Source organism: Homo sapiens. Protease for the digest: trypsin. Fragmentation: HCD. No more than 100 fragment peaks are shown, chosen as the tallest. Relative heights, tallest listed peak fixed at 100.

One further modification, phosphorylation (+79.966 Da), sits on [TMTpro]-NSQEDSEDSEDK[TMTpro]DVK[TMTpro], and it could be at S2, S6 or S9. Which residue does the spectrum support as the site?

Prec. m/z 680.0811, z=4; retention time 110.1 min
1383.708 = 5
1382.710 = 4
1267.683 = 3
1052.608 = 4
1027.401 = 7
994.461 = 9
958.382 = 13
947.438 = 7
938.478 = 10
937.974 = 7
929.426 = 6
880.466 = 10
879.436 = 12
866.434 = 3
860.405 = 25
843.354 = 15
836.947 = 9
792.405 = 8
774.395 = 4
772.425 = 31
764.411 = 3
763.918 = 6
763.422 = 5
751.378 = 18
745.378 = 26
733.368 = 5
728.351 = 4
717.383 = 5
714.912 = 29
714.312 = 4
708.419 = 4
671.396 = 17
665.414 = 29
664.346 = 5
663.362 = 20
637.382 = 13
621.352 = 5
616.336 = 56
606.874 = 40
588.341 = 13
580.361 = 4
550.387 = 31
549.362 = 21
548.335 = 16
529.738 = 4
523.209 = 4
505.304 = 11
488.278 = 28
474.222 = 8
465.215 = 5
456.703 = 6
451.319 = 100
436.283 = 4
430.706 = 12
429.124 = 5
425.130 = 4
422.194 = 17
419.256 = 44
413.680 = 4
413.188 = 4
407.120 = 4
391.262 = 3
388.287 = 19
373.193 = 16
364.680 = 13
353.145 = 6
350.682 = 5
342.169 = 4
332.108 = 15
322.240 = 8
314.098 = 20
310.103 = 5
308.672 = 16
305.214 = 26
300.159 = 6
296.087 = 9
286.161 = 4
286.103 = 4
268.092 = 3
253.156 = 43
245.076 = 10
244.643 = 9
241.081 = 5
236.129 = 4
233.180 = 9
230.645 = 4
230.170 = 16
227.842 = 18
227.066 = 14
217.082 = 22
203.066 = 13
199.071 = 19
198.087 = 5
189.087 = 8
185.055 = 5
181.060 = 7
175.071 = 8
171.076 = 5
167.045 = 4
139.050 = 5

Site = S2; peptide = [TMTpro]-NS[Phospho]QEDSEDSEDK[TMTpro]DVK[TMTpro]. For b4 at 843.354, y10++ at 880.466 and b5 at 958.382, S2 gives a match and placement on S6 gives none. With the modification on S2 there is a fit to y7++ at 714.912, y8++ at 772.425 and b4 at 843.354; with it on S9 there is not.

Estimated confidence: 0.99
Assignments:
ion	m/z
y1 +K[TMTpro]	451.319
y2 +V	550.387
y3 +D	665.414
y4++ +K[TMTpro]	549.362
y5++ +D	606.874
y6++ +E	671.396
y7++ +S	714.912
y8++ +D	772.425
y9++ +E	836.947
y10++ +S	880.466
y11++ +D	937.974
b1 +[TMTpro]-N	419.256
b3 +S[Phospho]Q	714.312
b4 +E	843.354
b5 +D	958.382
y8-H2O++	763.422
y8-NH3++	763.918
b2-H3PO4	488.278
b3-H3PO4	616.336
b4-H3PO4	745.378
b5-H3PO4	860.405
b6-H3PO4	947.438
b6-H2O	1027.401
a1	391.262
internal-DS-CO	175.071
internal-DS-H2O	185.055
internal-SE-CO	189.087
internal-SE-H2O	199.071
internal-DS	203.066
internal-SE	217.082
internal-ED-H2O	227.066
internal-ED	245.076
internal-EDS-H2O	314.098
internal-EDS	332.108
internal-DK[TMTpro]	548.335
internal-DK[TMTpro]D	663.362
internal-SEDK[TMTpro]	764.411
internal-EDK[TMTpro]D	792.405
intact tag	305.214
y11++ iso1	938.478